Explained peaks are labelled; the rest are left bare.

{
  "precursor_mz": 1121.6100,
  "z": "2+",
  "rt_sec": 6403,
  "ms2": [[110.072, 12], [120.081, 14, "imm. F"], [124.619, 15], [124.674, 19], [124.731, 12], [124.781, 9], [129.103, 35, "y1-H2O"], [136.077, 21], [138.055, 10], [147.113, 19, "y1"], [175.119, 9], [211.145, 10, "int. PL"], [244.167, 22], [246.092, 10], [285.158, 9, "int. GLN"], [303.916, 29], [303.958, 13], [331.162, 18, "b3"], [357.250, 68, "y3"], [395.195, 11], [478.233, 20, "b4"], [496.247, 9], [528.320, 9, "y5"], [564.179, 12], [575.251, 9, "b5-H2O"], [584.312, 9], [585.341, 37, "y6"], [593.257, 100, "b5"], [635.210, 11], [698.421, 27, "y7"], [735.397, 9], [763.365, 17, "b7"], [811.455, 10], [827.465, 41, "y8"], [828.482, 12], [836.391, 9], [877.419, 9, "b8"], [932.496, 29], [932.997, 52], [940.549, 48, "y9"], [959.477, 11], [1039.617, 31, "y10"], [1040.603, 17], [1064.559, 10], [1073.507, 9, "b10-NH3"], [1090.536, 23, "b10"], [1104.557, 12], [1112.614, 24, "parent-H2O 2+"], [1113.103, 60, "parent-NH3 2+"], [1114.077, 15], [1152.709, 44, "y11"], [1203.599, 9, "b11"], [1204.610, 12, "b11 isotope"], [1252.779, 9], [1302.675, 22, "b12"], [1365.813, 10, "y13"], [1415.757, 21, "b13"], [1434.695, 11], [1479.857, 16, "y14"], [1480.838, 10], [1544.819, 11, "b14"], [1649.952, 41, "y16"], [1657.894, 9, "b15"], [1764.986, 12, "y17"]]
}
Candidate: KSDFN(+0.98)GLNNVLVIELGGNPLK
P(correct): 99%
Modifications: deamidation on N5; Theoretical neutral mass: 2241.2005 Da; Mass error: +2.2 ppm; Explained intensity: 65%; Protein: Decorin (Dcn, P28654); Species: Mus musculus; Neutral mass: 2241.205 Da

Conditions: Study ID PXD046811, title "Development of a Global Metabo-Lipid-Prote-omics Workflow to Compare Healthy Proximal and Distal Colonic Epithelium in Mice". Species sampled: Mus musculus. Sample conditions: genotype: wild type; health: healthy. Proteolysis was carried out with trypsin. Instrument and fragmentation method: Q Exactive HF-X, HCD.